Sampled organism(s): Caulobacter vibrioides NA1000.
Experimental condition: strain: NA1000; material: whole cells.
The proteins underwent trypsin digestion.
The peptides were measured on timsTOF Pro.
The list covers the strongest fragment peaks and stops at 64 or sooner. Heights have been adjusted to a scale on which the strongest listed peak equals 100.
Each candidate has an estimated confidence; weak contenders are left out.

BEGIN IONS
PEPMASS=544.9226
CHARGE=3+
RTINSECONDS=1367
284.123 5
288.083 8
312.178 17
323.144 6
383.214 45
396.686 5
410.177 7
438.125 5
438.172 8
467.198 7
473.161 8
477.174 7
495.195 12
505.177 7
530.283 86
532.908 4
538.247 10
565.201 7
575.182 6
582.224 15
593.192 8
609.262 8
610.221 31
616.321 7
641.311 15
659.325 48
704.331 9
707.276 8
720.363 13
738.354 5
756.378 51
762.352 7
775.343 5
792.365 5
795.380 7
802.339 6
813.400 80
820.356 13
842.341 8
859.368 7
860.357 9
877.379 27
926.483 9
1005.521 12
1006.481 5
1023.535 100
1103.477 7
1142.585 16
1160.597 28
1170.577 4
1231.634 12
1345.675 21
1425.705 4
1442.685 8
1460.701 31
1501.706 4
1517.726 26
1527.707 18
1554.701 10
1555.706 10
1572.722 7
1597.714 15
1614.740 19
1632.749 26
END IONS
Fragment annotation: y2 = 312.178 | y3 = 383.214 | y4 = 530.283 | y5 = 659.325 | y6 = 756.378 | y7 = 813.400 | y8 = 926.483 | y9 = 1023.535 | y10 = 1160.597 | y11 = 1231.634 | y11(2+) = 616.321 | y12 = 1345.675 | y13 = 1460.701 | y14 = 1517.726 | b3 = 288.083 | b5 = 473.161 | b6 = 610.221 | b7 = 707.276 | b8 = 820.356 | b9 = 877.379 | b11 = 1103.477 | y5-H2O = 641.311 | y9-H2O = 1005.521 | y10-H2O = 1142.585 | y13-H2O = 1442.685 | b6-NH3 = 593.192 | b9-H2O = 859.368 | b9-NH3 = 860.357 | a6 = 582.224 | a8 = 792.365 | parent = 1632.749 | int GPE = 284.123 | int NAH = 323.144 | int DNAH = 438.172
Leading candidate: DGDNAHPIGPEFAHR (confidence 99%)
Modified residues: none
Calculated monoisotopic mass: 1631.7441 Da
Explained intensity: 77%
Backbone bonds with an ion: 13 of 14
Protein: Acyl-CoA dehydrogenase (CCNA_01368, A0A0H3C7R5)
Position in protein: 358-372
Protein's organism: Caulobacter vibrioides